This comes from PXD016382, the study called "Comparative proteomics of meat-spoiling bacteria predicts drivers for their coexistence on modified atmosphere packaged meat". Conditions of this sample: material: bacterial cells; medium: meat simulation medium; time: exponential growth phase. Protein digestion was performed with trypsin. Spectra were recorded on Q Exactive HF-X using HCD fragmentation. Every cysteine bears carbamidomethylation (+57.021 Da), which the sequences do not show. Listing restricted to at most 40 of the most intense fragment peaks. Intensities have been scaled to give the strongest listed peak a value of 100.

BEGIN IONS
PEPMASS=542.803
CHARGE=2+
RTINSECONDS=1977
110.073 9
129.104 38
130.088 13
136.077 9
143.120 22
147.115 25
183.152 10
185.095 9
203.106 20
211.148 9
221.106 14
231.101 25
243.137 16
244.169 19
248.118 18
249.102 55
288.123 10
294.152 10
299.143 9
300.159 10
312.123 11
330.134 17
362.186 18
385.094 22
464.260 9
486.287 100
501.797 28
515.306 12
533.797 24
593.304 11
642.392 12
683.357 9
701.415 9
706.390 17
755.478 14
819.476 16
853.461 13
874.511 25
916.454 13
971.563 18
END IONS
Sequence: QHIIEGLM[Oxidation]K
Certainty: 99%
Modified residues: oxidation on M8
Molecular formula: C47H81N13O14S
Intensity explained: 40%
Backbone bonds with an ion: 6 of 8
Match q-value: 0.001
Organism: Brochothrix thermosphacta
Observed mass: 1083.591 Da
Assignments: {"110.073": "imm(H)", "129.104": "y1-H2O+", "130.088": "y1-NH3+", "147.115": "y1+", "248.118": "b2-H2O+", "249.102": "b2-NH3+", "294.152": "y2+", "300.159": "int(IEG)", "362.186": "b3-NH3+", "464.260": "y4+", "533.797": "parent-H2O++", "593.304": "y5+", "642.392": "y6-CH4SO+", "706.390": "y6+", "755.478": "y7-CH4SO+", "819.476": "y7+"}